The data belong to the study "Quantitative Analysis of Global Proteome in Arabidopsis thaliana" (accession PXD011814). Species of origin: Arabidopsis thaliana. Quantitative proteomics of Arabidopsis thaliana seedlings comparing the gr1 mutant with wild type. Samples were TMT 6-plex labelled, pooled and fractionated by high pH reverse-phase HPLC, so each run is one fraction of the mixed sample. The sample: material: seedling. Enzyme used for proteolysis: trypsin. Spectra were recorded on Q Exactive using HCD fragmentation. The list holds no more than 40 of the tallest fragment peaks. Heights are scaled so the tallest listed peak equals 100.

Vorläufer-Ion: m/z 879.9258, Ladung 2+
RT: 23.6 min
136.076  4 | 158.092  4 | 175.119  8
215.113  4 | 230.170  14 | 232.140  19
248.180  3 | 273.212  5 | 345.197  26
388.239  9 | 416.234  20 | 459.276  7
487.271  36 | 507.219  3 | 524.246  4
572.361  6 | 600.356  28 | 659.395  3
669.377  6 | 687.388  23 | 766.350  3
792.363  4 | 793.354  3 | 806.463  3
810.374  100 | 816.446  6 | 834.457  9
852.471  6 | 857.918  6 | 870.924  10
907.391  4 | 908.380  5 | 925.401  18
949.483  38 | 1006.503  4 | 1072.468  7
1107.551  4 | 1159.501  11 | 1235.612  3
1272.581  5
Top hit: (tmt)-DAALSFN(deam)GTQYEGR (confidence 99%)
PTMs: a TMT 6/10/11-plex tag on the N-terminus and deamidation on N7 | Elemental formula: C73[13C]4H116N19[15N]O27 | Monoisotopic mass: 1757.8423 Da | Precursor error: -3.0 ppm | Explained intensity: 95%
Interpreted peaks: immonium Y (136.076), y1-NH3+ (158.092), y1+ (175.119), y2-NH3+ (215.113), cleaved tag (230.170), y2+ (232.140), b1+ (345.197), a2+ (388.239), b2+ (416.234), a3+ (459.276), b3+ (487.271), y4-NH3+ (507.219), y4+ (524.246), a4+ (572.361), b4+ (600.356), a5+ (659.395), b5-H2O+ (669.377), b5+ (687.388), y7-H2O+ (792.363), y7-NH3+ (793.354), a6+ (806.463), y7+ (810.374), b6-H2O+ (816.446), b6+ (834.457), prec-H2O++ (870.924), y8-H2O+ (907.391), y8-NH3+ (908.380), y8+ (925.401), b7+ (949.483), b8+ (1006.503), y9+ (1072.468), b9+ (1107.551), y10+ (1159.501), b10+ (1235.612), y11+ (1272.581)